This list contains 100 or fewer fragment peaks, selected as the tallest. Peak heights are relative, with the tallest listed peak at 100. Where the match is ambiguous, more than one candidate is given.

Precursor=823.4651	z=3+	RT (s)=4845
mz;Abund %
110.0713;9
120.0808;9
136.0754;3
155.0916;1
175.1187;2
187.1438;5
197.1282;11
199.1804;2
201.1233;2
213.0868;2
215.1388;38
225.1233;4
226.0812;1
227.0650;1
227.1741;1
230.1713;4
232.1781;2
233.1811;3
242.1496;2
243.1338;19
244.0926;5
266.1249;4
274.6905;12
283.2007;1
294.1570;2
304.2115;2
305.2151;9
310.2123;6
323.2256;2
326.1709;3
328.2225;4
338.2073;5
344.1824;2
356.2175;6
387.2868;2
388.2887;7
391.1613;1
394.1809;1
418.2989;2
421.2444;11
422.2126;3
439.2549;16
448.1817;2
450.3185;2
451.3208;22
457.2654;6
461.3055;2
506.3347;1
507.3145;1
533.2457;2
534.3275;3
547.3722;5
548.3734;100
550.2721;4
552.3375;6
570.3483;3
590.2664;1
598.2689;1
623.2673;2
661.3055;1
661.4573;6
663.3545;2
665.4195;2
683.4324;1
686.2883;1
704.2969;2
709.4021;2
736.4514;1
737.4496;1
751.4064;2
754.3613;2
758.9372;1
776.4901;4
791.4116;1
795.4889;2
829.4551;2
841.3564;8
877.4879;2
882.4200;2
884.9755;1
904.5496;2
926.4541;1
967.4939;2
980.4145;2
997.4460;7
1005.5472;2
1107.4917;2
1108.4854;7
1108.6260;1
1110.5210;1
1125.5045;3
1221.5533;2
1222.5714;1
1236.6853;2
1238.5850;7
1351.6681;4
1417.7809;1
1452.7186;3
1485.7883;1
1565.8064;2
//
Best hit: EILTLLQGVHQGAGFQDIPK[TMTpro]
Estimated confidence: 0.99
Alternatives: none close
PTMs: a TMTpro tag on K20; Elemental formula: C106[13C]7H183N27[15N]2O32; Calculated monoisotopic mass: 2467.3759 Da; Precursor mass error: -1.0 ppm; Matched intensity: 65%; Residues the ladder does not order: E1-I2, G8-V9, H10-Q11, G12-A13
Fragment ions: 110.0713 (Imm-H), 120.0808 (Imm-F), 199.1804 (internal IL-CO), 215.1388 (a2), 225.1233 (b2-H2O), 227.1741 (internal IL), 242.1496 (internal LQ), 243.1338 (b2), 244.0926 (internal QD), 266.1249 (internal HQ), 274.6905 (y2²⁺), 294.1570 (internal GVH), 305.2151 (cleaved tag), 326.1709 (internal DIP), 328.2225 (a3), 338.2073 (b3-H2O), 356.2175 (b3), 391.1613 (internal FQD), 394.1809 (internal HQGA), 422.2126 (internal QGVH), 439.2549 (b4-H2O), 448.1817 (internal GFQD), 451.3208 (y1), 457.2654 (b4), 548.3734 (y2), 552.3375 (b5-H2O), 570.3483 (b5), 661.4573 (y3), 665.4195 (b6-H2O), 683.4324 (b6), 709.4021 (b14²⁺), 751.4064 (y11²⁺), 776.4901 (y4), 829.4551 (y13²⁺), 884.9755 (y14-NH3²⁺), 904.5496 (y5), 1108.6260 (y7), 1236.6853 (y9), 1417.7809 (b14)

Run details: Derived from Homo sapiens. The sample: material: cells. Enzymatic digestion was performed using trypsin. Acquired with HCD fragmentation.